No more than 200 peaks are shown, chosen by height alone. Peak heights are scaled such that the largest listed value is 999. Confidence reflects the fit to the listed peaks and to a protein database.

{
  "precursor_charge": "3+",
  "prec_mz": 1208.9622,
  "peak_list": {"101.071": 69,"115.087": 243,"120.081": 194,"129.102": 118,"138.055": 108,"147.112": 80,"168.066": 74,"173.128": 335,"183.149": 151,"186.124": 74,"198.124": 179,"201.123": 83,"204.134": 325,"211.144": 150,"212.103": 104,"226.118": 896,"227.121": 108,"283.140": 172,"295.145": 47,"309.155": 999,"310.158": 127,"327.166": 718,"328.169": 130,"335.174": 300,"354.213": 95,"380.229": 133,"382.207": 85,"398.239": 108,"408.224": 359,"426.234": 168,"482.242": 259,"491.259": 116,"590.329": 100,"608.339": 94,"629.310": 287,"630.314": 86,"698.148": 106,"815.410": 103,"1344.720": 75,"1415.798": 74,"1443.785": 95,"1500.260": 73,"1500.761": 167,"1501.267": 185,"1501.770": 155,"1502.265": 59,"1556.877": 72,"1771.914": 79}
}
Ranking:
  SLPQTVPLLNFNRPFMLVITDNNGQSVFFMGK (very likely, 90%)
Mods: none; Elemental formula: C166H258N42O45S2; Bonds covered: 9 of 31; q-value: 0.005; Order taken from the database: S1-L2, P3-Q4, T5-V6, P7-Q25, S26-V27
Annotated peaks: y1 (147.112); y2 (204.134); y3 (335.174); y4 (482.242); y5 (629.310); y7 (815.410); y26^2 (1500.260); b2 (201.123); b4 (426.234); y1-H2O (129.102); y2-H2O (186.124); b4-H2O (408.224); b6-H2O (608.339); a2 (173.128); a4 (398.239); internal-PQT-H2O (309.155); internal-PQT (327.166); imm. Q (101.071); imm. F (120.081); internal-PQT-H2O+i (310.158); internal-PQT+i (328.169); y5+i (630.314); y26^2+i (1500.761); y26^2+2i (1501.267); y26^2+3i (1501.770)

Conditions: Organism of origin: Rattus norvegicus. Enzyme: trypsin.